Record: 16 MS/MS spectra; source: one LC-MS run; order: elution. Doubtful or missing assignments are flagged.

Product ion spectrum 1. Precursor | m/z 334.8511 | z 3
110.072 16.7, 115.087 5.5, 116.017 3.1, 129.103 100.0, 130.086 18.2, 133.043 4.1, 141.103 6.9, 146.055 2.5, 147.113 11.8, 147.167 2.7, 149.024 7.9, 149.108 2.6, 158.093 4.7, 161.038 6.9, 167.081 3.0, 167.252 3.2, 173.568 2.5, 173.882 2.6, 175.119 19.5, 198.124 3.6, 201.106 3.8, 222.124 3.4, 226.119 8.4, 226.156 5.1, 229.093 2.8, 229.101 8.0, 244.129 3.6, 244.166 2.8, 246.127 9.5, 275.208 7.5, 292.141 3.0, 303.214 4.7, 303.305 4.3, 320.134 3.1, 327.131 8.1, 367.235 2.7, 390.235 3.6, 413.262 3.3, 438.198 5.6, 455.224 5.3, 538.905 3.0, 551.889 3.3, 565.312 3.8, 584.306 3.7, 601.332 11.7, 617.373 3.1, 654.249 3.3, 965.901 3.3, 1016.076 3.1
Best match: unidentified
Observed mass: 1001.531 Da

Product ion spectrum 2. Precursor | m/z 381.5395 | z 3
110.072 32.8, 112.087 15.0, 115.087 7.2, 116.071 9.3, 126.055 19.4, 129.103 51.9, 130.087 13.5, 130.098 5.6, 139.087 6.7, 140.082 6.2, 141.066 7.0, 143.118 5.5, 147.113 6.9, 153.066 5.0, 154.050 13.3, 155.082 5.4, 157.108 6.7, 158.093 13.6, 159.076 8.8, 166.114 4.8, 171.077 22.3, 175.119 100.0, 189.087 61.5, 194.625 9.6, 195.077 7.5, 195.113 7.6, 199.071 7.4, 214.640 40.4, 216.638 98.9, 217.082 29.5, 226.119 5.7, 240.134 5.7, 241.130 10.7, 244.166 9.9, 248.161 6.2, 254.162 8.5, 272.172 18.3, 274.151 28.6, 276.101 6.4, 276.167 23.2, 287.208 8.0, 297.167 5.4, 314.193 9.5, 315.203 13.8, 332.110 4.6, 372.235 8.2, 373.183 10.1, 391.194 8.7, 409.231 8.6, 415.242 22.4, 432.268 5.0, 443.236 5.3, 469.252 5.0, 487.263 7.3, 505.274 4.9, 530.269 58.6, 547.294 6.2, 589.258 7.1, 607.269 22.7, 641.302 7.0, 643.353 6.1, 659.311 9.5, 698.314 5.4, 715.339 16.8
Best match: RTGTPSDPRR
Reliability: more likely than not, 70%
Other candidates: none close
Observed mass: 1141.597 Da
Fragment annotation:
110.072 32.8 "none", 112.087 15.0 "imm(R-NH3)", 115.087 7.2 "none", 116.071 9.3 "none", 126.055 19.4 "none", 129.103 51.9 "none", 130.087 13.5 "none", 130.098 5.6 "none", 139.087 6.7 "none", 140.082 6.2 "none", 141.066 7.0 "none", 143.118 5.5 "none", 147.113 6.9 "none", 153.066 5.0 "none", 154.050 13.3 "none", 155.082 5.4 "none", 157.108 6.7 "y1-H2O", 158.093 13.6 "b3^2", 159.076 8.8 "none", 166.114 4.8 "y2^2", 171.077 22.3 "none", 175.119 100.0 "y1", 189.087 61.5 "none", 194.625 9.6 "none", 195.077 7.5 "none", 195.113 7.6 "none", 199.071 7.4 "none", 214.640 40.4 "y3^2", 216.638 98.9 "none", 217.082 29.5 "none", 226.119 5.7 "none", 240.134 5.7 "none", 241.130 10.7 "b2-NH3", 244.166 9.9 "none", 248.161 6.2 "none", 254.162 8.5 "none", 272.172 18.3 "none", 274.151 28.6 "none", 276.101 6.4 "none", 276.167 23.2 "none", 287.208 8.0 "none", 297.167 5.4 "b3-H2O", 314.193 9.5 "y2-NH3", 315.203 13.8 "none", 332.110 4.6 "none", 372.235 8.2 "none", 373.183 10.1 "none", 391.194 8.7 "none", 409.231 8.6 "none", 415.242 22.4 "none", 432.268 5.0 "none", 443.236 5.3 "none", 469.252 5.0 "none", 487.263 7.3 "none", 505.274 4.9 "none", 530.269 58.6 "none", 547.294 6.2 "none", 589.258 7.1 "none", 607.269 22.7 "none", 641.302 7.0 "none", 643.353 6.1 "none", 659.311 9.5 "none", 698.314 5.4 "b7-NH3", 715.339 16.8 "b7"

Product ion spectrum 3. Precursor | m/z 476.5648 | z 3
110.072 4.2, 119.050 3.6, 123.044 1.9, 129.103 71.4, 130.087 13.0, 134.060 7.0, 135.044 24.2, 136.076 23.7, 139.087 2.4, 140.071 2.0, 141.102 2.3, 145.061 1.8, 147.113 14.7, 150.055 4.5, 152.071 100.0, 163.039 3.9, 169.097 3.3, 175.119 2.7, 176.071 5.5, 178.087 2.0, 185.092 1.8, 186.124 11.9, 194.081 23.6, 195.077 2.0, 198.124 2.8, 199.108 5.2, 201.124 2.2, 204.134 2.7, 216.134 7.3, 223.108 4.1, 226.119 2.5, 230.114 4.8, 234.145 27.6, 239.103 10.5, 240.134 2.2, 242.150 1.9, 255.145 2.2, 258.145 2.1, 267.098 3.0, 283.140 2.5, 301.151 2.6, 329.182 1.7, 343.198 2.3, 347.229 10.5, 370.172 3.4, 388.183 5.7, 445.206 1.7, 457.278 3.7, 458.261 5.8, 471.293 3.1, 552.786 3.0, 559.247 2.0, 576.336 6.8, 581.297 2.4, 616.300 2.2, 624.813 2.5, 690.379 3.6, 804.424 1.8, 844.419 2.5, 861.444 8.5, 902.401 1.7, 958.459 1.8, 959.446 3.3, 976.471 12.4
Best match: unassigned
Observed mass: 1426.673 Da

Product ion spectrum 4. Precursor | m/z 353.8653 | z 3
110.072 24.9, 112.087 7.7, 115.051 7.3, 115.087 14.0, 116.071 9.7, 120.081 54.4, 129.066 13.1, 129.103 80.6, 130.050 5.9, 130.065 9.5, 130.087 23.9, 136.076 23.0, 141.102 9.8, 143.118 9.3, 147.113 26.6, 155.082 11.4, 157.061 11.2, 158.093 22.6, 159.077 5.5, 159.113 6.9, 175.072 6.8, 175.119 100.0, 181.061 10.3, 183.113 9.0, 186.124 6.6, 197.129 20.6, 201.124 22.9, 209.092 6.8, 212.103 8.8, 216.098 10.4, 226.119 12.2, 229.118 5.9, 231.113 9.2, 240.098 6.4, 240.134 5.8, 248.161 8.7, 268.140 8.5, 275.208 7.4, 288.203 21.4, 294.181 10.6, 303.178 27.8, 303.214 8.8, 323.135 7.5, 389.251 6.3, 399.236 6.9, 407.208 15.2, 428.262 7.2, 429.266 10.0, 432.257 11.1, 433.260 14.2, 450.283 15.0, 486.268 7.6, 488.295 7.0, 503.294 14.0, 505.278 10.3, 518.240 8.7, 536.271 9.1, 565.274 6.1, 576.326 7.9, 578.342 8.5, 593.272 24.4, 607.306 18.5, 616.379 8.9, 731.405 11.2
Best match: no peptide assigned
Observed mass: 1058.574 Da

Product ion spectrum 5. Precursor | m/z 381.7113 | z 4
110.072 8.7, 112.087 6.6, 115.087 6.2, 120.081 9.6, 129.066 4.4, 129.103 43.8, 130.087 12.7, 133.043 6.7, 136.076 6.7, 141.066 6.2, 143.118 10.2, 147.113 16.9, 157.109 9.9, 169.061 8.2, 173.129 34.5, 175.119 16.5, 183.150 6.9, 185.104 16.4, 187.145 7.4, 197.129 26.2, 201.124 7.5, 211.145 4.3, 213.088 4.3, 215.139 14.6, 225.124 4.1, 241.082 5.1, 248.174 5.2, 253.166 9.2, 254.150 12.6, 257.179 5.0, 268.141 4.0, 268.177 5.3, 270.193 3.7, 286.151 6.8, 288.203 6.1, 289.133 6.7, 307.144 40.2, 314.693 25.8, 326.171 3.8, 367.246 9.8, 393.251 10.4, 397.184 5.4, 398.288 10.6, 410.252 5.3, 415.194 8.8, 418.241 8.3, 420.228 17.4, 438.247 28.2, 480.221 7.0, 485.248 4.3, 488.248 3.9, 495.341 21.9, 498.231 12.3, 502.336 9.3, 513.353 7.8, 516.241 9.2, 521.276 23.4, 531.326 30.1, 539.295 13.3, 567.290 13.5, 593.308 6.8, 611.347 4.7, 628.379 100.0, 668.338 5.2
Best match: unknown
Observed mass: 1522.816 Da

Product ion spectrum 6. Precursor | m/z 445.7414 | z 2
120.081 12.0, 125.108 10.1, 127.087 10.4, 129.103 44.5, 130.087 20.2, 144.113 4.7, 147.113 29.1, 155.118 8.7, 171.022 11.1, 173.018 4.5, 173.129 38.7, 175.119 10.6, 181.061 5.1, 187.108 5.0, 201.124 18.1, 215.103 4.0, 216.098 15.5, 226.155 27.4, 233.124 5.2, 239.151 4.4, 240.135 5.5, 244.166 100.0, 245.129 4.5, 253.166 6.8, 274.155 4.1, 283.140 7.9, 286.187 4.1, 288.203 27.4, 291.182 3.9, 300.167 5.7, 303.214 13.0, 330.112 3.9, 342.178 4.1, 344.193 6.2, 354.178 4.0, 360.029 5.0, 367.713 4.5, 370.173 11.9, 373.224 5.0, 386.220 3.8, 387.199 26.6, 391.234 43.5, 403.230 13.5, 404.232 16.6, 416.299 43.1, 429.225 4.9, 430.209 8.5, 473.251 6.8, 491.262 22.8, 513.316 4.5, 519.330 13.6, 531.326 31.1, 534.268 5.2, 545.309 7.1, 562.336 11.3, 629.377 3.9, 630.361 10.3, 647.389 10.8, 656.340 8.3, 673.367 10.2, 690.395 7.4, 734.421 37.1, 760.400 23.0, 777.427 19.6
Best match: no reliable match
Observed mass: 889.468 Da

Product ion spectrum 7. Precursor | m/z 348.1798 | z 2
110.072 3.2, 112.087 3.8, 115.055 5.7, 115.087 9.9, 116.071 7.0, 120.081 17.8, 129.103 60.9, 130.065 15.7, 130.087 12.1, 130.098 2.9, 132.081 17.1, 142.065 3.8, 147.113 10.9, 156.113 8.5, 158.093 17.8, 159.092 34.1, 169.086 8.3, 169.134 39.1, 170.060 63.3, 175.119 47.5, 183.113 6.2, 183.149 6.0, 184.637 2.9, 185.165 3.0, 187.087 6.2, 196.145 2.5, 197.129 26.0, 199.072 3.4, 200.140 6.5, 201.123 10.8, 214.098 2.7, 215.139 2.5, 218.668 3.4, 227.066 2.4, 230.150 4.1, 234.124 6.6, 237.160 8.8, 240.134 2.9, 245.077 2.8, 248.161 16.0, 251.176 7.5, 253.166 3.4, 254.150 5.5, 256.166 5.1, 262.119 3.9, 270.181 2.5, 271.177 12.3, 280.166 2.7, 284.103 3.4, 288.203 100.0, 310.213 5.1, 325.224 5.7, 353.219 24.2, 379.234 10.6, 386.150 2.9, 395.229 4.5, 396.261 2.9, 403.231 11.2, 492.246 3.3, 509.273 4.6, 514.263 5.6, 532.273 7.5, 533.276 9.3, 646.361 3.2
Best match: none found
Observed mass: 694.345 Da

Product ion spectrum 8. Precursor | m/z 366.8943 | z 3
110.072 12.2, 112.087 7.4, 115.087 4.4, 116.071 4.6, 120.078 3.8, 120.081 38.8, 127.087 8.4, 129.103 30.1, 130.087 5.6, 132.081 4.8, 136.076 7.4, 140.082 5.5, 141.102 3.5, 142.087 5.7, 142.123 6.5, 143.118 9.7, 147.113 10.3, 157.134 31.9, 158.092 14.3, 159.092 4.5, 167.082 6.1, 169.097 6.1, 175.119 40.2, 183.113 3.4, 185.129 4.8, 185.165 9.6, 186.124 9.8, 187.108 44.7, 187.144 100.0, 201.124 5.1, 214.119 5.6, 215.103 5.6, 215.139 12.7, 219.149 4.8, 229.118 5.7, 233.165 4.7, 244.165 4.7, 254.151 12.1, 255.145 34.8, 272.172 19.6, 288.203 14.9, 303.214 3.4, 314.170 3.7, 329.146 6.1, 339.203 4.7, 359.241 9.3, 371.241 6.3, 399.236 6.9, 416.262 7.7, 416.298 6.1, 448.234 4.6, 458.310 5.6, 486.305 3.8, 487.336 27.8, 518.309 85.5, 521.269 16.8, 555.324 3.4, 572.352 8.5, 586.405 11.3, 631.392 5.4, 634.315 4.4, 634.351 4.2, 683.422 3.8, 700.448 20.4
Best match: not identified
Observed mass: 1097.661 Da

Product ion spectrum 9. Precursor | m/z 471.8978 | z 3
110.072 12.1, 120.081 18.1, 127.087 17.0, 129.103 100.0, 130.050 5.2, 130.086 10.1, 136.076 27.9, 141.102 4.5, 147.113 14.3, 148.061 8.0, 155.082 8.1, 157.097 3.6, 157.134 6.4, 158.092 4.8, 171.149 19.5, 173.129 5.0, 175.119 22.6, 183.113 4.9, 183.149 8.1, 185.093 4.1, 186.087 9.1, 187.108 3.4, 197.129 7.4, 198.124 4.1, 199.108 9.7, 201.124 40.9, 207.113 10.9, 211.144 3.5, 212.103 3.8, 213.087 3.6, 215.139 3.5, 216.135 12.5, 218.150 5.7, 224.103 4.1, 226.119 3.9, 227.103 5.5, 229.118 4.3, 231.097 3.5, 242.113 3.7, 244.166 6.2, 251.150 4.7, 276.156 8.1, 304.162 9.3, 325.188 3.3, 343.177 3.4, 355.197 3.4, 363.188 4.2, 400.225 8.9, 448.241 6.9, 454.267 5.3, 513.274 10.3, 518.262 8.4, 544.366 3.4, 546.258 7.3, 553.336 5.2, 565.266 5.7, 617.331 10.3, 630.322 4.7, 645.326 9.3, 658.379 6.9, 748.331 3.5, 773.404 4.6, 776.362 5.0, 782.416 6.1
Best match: no reliable match
Observed mass: 1412.672 Da

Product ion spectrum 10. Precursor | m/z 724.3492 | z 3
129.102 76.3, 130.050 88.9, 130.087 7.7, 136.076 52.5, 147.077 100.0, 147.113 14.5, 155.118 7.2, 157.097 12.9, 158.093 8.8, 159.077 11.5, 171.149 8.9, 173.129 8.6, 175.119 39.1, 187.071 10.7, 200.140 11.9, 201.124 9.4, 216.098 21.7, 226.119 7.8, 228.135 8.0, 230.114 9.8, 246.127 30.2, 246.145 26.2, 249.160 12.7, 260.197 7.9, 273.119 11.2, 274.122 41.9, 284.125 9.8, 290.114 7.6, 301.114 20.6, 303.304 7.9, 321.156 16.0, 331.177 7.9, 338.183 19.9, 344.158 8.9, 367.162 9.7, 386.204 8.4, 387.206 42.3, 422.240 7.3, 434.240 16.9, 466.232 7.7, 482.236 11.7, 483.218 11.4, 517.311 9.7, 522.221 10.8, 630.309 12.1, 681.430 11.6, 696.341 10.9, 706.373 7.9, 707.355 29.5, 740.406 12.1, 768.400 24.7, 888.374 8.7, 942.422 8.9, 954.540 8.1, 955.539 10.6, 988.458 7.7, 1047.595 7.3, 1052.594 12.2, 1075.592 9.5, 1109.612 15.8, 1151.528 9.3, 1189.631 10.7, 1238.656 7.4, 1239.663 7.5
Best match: no reliable match
Observed mass: 2170.026 Da

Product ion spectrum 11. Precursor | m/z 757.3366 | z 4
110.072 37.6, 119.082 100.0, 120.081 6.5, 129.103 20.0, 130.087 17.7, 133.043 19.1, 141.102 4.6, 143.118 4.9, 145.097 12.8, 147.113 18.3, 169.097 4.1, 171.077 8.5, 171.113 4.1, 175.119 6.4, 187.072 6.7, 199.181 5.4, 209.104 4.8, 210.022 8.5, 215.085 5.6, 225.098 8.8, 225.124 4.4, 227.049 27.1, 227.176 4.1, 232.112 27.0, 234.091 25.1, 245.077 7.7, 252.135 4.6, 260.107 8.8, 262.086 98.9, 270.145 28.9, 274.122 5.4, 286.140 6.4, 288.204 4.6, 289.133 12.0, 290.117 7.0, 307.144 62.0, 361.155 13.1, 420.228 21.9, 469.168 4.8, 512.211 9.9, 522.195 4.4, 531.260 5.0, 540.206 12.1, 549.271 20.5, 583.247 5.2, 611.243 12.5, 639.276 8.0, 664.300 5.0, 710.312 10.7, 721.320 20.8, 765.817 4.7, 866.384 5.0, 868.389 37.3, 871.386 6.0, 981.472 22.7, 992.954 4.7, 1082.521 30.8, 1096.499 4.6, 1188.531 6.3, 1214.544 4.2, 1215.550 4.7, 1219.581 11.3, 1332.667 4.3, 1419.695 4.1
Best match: no confident match
Observed mass: 3025.317 Da

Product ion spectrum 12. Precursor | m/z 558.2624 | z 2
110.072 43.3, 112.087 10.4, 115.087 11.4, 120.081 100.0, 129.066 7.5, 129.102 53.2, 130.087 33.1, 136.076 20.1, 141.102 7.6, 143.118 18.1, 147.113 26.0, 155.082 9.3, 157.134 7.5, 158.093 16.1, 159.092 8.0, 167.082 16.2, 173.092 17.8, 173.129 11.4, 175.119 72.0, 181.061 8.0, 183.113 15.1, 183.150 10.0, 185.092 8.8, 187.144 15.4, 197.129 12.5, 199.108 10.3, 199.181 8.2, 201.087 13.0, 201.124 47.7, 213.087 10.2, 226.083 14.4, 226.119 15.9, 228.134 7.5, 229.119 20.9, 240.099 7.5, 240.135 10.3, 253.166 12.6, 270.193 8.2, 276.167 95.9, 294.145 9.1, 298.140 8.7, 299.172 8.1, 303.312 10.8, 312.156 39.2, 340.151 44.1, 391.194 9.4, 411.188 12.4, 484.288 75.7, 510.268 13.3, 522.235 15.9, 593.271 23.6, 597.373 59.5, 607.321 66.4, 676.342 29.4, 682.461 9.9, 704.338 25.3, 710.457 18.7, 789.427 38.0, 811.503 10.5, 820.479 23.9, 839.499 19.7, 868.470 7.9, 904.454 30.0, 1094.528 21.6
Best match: unidentified
Observed mass: 1114.510 Da
Some peaks fit a peptide that may have been co-isolated: IRVDILENQAMDTR, 3+, precursor 558.63. Ions: 175.119 [y1] | 270.193 [b2] | 276.167 [y2] | 391.194 [y3] | 484.288 [b4] | 522.235 [y4] | 593.271 [y5] | 597.373 [b5] | 710.457 [b6] | 839.499 [b7]

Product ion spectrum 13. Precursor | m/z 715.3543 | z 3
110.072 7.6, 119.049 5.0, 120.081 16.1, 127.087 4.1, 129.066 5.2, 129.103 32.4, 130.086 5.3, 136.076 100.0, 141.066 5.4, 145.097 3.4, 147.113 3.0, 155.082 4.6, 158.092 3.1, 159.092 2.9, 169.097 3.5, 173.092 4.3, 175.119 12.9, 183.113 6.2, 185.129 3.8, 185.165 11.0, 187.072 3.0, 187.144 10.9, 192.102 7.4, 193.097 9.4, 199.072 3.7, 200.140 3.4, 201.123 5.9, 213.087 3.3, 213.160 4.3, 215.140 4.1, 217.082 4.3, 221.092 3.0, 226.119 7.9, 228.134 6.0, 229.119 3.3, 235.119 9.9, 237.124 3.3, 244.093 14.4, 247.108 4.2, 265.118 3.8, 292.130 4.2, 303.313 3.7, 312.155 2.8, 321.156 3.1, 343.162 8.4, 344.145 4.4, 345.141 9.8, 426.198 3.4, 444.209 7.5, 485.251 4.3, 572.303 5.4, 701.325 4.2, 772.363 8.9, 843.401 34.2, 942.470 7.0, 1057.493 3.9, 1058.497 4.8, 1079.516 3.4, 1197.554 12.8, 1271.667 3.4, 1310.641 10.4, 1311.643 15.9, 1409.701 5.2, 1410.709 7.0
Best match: no reliable match
Observed mass: 2143.041 Da

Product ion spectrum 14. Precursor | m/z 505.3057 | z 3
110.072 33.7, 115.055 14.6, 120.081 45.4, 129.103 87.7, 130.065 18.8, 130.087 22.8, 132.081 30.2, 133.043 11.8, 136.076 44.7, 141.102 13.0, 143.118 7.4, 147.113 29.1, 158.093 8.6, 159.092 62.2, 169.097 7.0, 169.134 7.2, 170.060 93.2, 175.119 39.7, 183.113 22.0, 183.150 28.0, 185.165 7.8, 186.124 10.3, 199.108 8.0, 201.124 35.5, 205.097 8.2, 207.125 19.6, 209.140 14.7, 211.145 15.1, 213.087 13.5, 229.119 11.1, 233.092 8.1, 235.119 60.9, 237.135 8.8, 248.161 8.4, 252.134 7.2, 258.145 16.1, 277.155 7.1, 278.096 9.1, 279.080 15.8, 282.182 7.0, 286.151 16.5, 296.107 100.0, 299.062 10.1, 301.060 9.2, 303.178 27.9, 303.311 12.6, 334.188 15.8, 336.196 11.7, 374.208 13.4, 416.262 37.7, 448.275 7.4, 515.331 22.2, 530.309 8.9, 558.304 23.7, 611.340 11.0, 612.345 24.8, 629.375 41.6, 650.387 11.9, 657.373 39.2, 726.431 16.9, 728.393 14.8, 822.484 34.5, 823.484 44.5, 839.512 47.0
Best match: EVLPHVPLNVIQR
Reliability: highly likely, 90%
Other candidates: none close
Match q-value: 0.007 | Protein: Lipid droplet-regulating VLDL assembly factor AUP1 (Aup1, P70295) | Taxon: Mus musculus | Observed mass: 1512.895 Da
Fragment annotation:
110.072 33.7 "imm(H)", 115.055 14.6 "none", 120.081 45.4 "none", 129.103 87.7 "none", 130.065 18.8 "none", 130.087 22.8 "none", 132.081 30.2 "none", 133.043 11.8 "none", 136.076 44.7 "none", 141.102 13.0 "none", 143.118 7.4 "none", 147.113 29.1 "none", 158.093 8.6 "y1-NH3", 159.092 62.2 "none", 169.097 7.0 "none", 169.134 7.2 "none", 170.060 93.2 "none", 175.119 39.7 "y1", 183.113 22.0 "none", 183.150 28.0 "none", 185.165 7.8 "none", 186.124 10.3 "none", 199.108 8.0 "none", 201.124 35.5 "a2", 205.097 8.2 "none", 207.125 19.6 "none", 209.140 14.7 "none", 211.145 15.1 "none", 213.087 13.5 "none", 229.119 11.1 "b2", 233.092 8.1 "none", 235.119 60.9 "none", 237.135 8.8 "none", 248.161 8.4 "none", 252.134 7.2 "none", 258.145 16.1 "none", 277.155 7.1 "none", 278.096 9.1 "none", 279.080 15.8 "none", 282.182 7.0 "none", 286.151 16.5 "y2-NH3", 296.107 100.0 "none", 299.062 10.1 "none", 301.060 9.2 "none", 303.178 27.9 "y2", 303.311 12.6 "none", 334.188 15.8 "internal PHV", 336.196 11.7 "none", 374.208 13.4 "none", 416.262 37.7 "y3", 448.275 7.4 "none", 515.331 22.2 "y4", 530.309 8.9 "none", 558.304 23.7 "b5-H2O", 611.340 11.0 "none", 612.345 24.8 "y5-NH3", 629.375 41.6 "y5", 650.387 11.9 "none", 657.373 39.2 "b6-H2O", 726.431 16.9 "none", 728.393 14.8 "none", 822.484 34.5 "y7-NH3", 823.484 44.5 "none", 839.512 47.0 "y7"

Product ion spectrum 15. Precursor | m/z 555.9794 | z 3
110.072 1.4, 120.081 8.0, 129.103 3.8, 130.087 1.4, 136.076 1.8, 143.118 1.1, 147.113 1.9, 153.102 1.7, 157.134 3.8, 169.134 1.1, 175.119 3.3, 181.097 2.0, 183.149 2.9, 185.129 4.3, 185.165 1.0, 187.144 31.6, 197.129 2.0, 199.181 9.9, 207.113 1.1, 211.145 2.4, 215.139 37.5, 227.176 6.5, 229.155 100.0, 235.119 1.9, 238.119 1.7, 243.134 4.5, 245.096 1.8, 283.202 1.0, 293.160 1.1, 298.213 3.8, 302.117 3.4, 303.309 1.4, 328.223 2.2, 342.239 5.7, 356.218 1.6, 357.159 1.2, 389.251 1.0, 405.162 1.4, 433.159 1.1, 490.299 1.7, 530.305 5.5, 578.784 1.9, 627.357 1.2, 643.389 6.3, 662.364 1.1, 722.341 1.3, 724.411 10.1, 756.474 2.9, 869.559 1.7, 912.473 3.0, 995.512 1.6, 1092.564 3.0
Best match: LLALVPM(+15.99)GMPHTITR
Reliability: highly likely, 85%
Other candidates: none close
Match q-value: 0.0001 | Protein: Cytochrome P450 2S1 (Cyp2s1, Q9DBX6) | Taxon: Mus musculus | Observed mass: 1664.916 Da
Fragment annotation:
110.072 1.4 "imm(H)", 120.081 8.0 "none", 129.103 3.8 "none", 130.087 1.4 "none", 136.076 1.8 "none", 143.118 1.1 "none", 147.113 1.9 "none", 153.102 1.7 "none", 157.134 3.8 "none", 169.134 1.1 "none", 175.119 3.3 "y1", 181.097 2.0 "none", 183.149 2.9 "none", 185.129 4.3 "none", 185.165 1.0 "none", 187.144 31.6 "none", 197.129 2.0 "none", 199.181 9.9 "a2", 207.113 1.1 "none", 211.145 2.4 "none", 215.139 37.5 "none", 227.176 6.5 "b2", 229.155 100.0 "none", 235.119 1.9 "none", 238.119 1.7 "none", 243.134 4.5 "none", 245.096 1.8 "none", 283.202 1.0 "none", 293.160 1.1 "none", 298.213 3.8 "b3", 302.117 3.4 "none", 303.309 1.4 "none", 328.223 2.2 "none", 342.239 5.7 "none", 356.218 1.6 "none", 357.159 1.2 "none", 389.251 1.0 "y3", 405.162 1.4 "none", 433.159 1.1 "none", 490.299 1.7 "y4", 530.305 5.5 "none", 578.784 1.9 "y10^2", 627.357 1.2 "y5", 643.389 6.3 "none", 662.364 1.1 "none", 722.341 1.3 "none", 724.411 10.1 "y6", 756.474 2.9 "none", 869.559 1.7 "none", 912.473 3.0 "y8", 995.512 1.6 "y9-CH4SO", 1092.564 3.0 "y10-CH4SO"
Looks chimeric with: ELLIIGGVAAR, 2+, precursor 556.35. Ions: 243.134 [b2] | 356.218 [b3] | 530.305 [y6] | 643.389 [y7] | 756.474 [y8] | 869.559 [y9]

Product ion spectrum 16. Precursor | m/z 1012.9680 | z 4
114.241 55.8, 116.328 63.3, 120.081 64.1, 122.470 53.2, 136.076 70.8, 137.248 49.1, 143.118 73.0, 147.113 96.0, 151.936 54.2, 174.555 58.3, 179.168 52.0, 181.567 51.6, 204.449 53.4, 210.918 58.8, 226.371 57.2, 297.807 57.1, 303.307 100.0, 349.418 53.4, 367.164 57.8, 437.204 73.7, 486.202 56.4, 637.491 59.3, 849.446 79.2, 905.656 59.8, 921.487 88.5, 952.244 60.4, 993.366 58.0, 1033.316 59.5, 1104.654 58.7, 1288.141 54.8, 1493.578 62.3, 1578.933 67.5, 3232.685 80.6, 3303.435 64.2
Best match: no confident match
Observed mass: 4047.843 Da

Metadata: The analysed material came from Mus musculus. Experimental condition: strain: C57BL/6J; material: isolated lung alveolar type 2 cells; genotype: Sftpc I73T knock-in (I73T/CreERT). The proteins underwent trypsin digestion. Tandem mass spectra were obtained on Q Exactive HF by means of HCD fragmentation.